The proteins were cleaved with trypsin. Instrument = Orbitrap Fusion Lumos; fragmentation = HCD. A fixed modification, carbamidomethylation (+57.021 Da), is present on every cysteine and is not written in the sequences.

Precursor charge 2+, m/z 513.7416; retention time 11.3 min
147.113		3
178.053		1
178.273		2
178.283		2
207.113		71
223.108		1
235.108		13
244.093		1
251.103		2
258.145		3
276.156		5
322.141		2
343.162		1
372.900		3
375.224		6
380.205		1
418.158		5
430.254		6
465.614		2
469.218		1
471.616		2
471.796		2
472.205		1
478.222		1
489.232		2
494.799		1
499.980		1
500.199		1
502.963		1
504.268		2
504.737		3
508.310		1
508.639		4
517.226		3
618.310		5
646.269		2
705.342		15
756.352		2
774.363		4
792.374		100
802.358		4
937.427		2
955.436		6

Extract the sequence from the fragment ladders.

The neutral mass calculated from the precursor m/z 513.7416 and charge 2+ is 1025.469 Da.

Starting from water plus a proton (19.018), the y series reads from the C-terminus:
y1 147.113: +128.095 = K
y2 276.156: +129.043 = E
y3 375.224: +99.068 = V
y4 504.268: +129.044 = E
y5 618.310: +114.042 = N
y6 705.342: +87.032 = S
y7 792.374: +87.032 = S
y8 955.436: +163.062 = Y
Remaining mass between the last y ion and MH+: 71.04 = A

b-ion series, N-terminus onward, starting at 1.007 (a proton):
b2 235.108: +234.101 = a mass that would fit A + Y, or F + S, or H + P
b3 322.141: +87.033 = S

The match is the peptide AYSSNEVEK. Its calculated mass is 1025.467 Da.

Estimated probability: 99%
Fragment matches:
ion	m/z
y1	147.113
a2	207.113
YS-CO internal	223.108
b2	235.108
NE internal	244.093
YS internal	251.103
y2-H2O	258.145
y2	276.156
b3	322.141
NEV internal	343.162
y3	375.224
SSNE internal	418.158
y8-H2O++	469.218
NEVE internal	472.205
y8++	478.222
y4	504.268
prec-H2O++	504.737
y5	618.310
y6	705.342
y7-H2O	774.363
y7	792.374
y8-H2O	937.427
y8	955.436